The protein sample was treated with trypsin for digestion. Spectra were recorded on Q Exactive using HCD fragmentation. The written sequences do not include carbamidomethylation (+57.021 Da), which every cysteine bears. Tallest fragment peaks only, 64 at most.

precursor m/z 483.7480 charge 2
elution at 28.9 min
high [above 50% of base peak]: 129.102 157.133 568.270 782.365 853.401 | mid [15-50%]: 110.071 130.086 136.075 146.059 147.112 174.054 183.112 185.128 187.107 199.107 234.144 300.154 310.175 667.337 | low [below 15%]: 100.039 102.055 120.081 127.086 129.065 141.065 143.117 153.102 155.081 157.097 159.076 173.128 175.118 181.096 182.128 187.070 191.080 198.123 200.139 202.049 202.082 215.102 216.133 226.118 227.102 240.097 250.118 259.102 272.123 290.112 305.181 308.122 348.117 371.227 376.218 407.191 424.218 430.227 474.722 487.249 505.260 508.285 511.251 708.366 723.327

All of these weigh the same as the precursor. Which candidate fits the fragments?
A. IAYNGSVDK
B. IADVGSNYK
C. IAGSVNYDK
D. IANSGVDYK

(B)

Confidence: secure
Marked peaks:
782.365,y(7)
157.133,a(2)
853.401,y(8)
568.270,y(5)
129.102,y(1)-H2O
185.128,b(2)
136.075,immonium Y
147.112,y(1)
667.337,y(6)
187.107,int(DV-CO)
300.154,b(3)
130.086,y(1)-NH3
310.175,y(2)
215.102,int(DV)
424.218,y(3)
259.102,int(GSN)
187.070,int(AD)
407.191,y(3)-NH3
202.082,int(SN)
272.123,int(DVG)
511.251,y(4)
159.076,int(AD-CO)
157.097,int(VG)